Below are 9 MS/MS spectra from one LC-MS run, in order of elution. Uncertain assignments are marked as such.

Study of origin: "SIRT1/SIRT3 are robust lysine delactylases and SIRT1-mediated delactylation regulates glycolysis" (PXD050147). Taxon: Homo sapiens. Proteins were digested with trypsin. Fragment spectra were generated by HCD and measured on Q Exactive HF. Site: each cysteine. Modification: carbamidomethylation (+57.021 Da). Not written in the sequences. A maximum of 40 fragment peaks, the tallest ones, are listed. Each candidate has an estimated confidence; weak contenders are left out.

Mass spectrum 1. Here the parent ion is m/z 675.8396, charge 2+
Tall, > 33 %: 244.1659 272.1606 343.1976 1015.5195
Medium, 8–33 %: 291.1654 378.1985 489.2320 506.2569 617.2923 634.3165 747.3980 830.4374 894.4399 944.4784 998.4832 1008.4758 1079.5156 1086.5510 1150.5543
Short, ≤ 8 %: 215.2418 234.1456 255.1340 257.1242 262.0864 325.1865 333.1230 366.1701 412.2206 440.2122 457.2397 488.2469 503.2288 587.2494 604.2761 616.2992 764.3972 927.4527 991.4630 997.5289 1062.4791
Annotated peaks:
mz,ion
234.15,y2 +SK
291.17,y3 +G
378.20,y4 +S
506.26,y5 +Q
634.32,y6 +Q
747.40,y7 +L
894.44,y8 +M[Oxidation]
1008.48,y9 +N
1079.52,y10 +A
1150.55,y11 +A
272.16,b2 +K[Lactyl]A
343.20,b3 +A
457.24,b4 +N
604.28,b5 +M[Oxidation]
488.25,y5-H2O
489.23,y5-NH3
616.30,y6-H2O
617.29,y6-NH3
830.44,y8-CH4SO
944.48,y9-CH4SO
1015.52,y10-CH4SO
1062.48,y10-NH3
1086.55,y11-CH4SO
255.13,b2-NH3
325.19,b3-H2O
440.21,b4-NH3
587.25,b5-NH3
244.17,a2
257.12,QQ internal
262.09,NM[Oxidation] internal
333.12,ANM[Oxidation] internal
503.23,NM[Oxidation]LQ internal
Peptide: K[Lactyl]AANM[Oxidation]LQQSGSK - 90%
Chemical formula: C54H95N17O21S | Bonds covered: 10 of 11

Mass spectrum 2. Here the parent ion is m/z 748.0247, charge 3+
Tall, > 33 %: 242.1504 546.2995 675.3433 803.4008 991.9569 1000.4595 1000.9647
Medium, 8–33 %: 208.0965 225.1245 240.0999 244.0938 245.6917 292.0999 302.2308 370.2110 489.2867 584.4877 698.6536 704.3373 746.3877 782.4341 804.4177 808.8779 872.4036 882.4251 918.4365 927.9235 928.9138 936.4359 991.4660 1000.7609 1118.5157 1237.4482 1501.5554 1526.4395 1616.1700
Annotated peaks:
mz,ion
489.29,y4
546.30,y5 +G
675.34,y6 +E
746.39,y7 +A
803.40,y8 +G
918.44,y9 +D
1118.52,y11 +AE
872.40,y16^2
936.44,y17^2 +Q
1000.46,y18^2 +Q
242.15,b2 +LQ
370.21,b3 +Q
782.43,b6 +QQR
927.92,y17-NH3^2
991.47,y18-H2O^2
991.96,y18-NH3^2
225.12,b2-NH3
244.09,DGA internal
1000.96,y18^2+i
Peptide: LQQQQRPEDAEDGAEGGGK[Lactyl]R picked at isotope +1 - 90%
Chemical formula: C89H145N31O37 | Bonds covered: 11 of 19

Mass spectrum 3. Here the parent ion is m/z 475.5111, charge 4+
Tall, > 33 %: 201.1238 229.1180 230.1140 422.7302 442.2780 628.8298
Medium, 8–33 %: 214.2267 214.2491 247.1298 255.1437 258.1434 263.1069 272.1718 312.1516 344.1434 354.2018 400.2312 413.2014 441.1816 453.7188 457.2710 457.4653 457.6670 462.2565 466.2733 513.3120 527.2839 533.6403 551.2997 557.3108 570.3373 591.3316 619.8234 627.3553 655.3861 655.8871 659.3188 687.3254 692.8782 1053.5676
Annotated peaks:
mz,ion
442.28,y4
570.34,y5 +Q
354.20,y6^2 +H
422.73,y7^2 +H
628.83,y10^2 +PK[Lactyl]D
692.88,y11^2 +K
462.26,y11^3
557.31,y14^3 +ATL
230.11,b2 +TQ
619.82,y10-H2O^2
413.20,PK[Lactyl]D internal
687.33,PK[Lactyl]DHH internal
Peptide: TQATLKPK[Lactyl]DHHQPLGR - 70%

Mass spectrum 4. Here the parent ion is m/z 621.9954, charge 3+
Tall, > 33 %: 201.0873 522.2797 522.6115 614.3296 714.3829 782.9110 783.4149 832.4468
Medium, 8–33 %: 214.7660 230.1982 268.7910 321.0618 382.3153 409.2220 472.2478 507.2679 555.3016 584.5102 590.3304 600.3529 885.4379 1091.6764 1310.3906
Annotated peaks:
mz,ion
885.44,y7
614.33,y10^2 +VSR
714.38,y11^2 +K[Lactyl]
782.91,y12^2 +H
522.28,y12^3
832.45,y13^2 +V
555.30,y13^3
201.09,b2 +AE
522.61,y12^3+i
783.41,y12^2+i
Peptide: AEVHK[Lactyl]VSRPENEQLR - 40%

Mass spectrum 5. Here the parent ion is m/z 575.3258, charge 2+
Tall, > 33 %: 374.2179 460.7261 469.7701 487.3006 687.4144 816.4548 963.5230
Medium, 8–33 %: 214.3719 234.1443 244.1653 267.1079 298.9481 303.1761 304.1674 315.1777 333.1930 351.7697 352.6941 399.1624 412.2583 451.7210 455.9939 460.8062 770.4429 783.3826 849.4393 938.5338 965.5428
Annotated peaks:
mz,ion
303.18,y2 +QR
374.22,y3 +A
487.30,y4 +I
687.41,y5 +K[Lactyl]
816.45,y6 +E
963.52,y7 +F
333.19,b3 +GKF
315.18,b3-H2O
Peptide: GKFEK[Lactyl]IAQR picked at isotope +1 - 90%
Chemical formula: C51H85N15O15 | Bonds covered: 6 of 8

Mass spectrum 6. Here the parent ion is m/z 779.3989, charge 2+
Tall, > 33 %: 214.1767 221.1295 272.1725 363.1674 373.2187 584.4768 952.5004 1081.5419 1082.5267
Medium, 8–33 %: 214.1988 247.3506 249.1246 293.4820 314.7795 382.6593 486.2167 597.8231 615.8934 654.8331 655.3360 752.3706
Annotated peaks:
mz,ion
272.17,y2 +PR
373.22,y3 +T
952.50,y7
1081.54,y8 +E
597.82,y9^2 +L
654.83,y10^2 +N
249.12,b2 +TF
363.17,b3 +N
221.13,a2
655.34,y10^2+i
Peptide: TFNLEK[Lactyl]QNHTPR picked at isotope +1 - 90%
Chemical formula: C67H105N21O22 | Bonds covered: 6 of 11

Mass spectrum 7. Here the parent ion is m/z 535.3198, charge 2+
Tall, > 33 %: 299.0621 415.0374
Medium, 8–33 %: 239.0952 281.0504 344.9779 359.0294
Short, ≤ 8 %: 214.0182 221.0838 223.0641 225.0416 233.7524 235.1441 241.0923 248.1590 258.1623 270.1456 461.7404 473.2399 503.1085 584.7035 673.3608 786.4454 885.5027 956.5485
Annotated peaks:
mz,ion
473.24,y3 +YYK
673.36,y4 +K[Lactyl]
786.45,y5 +L
885.50,y6 +V
956.55,y7 +A
Peptide: LAVLK[Lactyl]YYK - 40%

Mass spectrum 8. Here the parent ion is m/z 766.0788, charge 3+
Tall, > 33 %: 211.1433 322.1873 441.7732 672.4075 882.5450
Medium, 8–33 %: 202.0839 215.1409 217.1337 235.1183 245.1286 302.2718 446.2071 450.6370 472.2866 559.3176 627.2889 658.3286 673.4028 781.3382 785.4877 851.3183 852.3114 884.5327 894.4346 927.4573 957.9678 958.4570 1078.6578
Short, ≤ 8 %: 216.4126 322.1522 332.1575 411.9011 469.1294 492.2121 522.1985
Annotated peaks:
mz,ion
472.29,y3 +PK[Lactyl]R
559.32,y4 +S
672.41,y5 +I
785.49,y6 +L
882.55,y7 +P
441.77,y7^2
1078.66,y9 +PV
627.29,b6-H2O
215.14,a2
211.14,PL internal
Peptide: ELSESVQQQSTPVPLISPK[Lactyl]R picked at isotope +1 - 40%

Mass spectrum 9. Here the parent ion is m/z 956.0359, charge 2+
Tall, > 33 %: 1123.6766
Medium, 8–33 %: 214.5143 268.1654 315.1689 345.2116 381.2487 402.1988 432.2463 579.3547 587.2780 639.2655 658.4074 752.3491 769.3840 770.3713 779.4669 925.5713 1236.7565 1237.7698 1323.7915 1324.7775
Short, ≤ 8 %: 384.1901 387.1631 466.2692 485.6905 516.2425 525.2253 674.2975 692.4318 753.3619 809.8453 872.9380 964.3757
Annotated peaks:
mz,ion
345.21,y3 +PTK
432.25,y4 +S
658.41,y6 +LL
925.57,y9 +PAV
1123.68,y11 +PT
1236.76,y12 +L
1323.79,y13 +S
387.16,b4
587.28,b5 +K[Lactyl]
769.38,b7-H2O
770.37,b7-NH3
268.17,PAV internal
315.17,NK[Lactyl] internal
381.25,PAVL internal
384.19,SNK[Lactyl]-H2O internal
402.20,SNK[Lactyl] internal
466.27,PTPAV internal
516.24,NSNK[Lactyl] internal
1237.77,y12+i
Peptide: ANSNK[Lactyl]SLPTPAVLLSPTK picked at isotope +1 - 40%